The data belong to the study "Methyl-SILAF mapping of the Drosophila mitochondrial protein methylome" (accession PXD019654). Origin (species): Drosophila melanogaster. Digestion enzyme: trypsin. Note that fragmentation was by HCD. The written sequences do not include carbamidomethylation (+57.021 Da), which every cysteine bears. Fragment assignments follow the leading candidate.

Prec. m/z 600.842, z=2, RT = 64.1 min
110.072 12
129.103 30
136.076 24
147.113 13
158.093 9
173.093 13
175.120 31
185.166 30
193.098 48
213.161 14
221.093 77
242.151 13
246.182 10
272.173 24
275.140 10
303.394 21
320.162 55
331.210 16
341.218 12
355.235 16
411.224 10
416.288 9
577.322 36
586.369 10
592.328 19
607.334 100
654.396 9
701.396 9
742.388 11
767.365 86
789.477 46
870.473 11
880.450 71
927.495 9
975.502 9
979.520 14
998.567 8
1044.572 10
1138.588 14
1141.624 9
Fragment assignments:
175.120 → y1
331.210 → y3
1044.572 → y10
654.396 → b6
870.473 → b8
927.495 → b9
158.093 → y1-NH3
592.328 → precursor-NH3 2+
Proposed peptide: RAAILESEGVR (prob. 0.90)
Chemical formula: C50H89N17O17 | Matched intensity: 12% | Cleavages seen: 5 of 10 | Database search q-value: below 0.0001 | Organism: Drosophila melanogaster | Neutral mass: 1199.669 Da | Residues whose order the peaks leave open: A2-E6, S7-E8
Likely interfering peptide: GYVICPTHPR, 2+, precursor 600.31. Ions: b2 221.093, y2 272.173, b3 320.162, y5 607.334, y6 767.365, y7 880.450, y8 979.520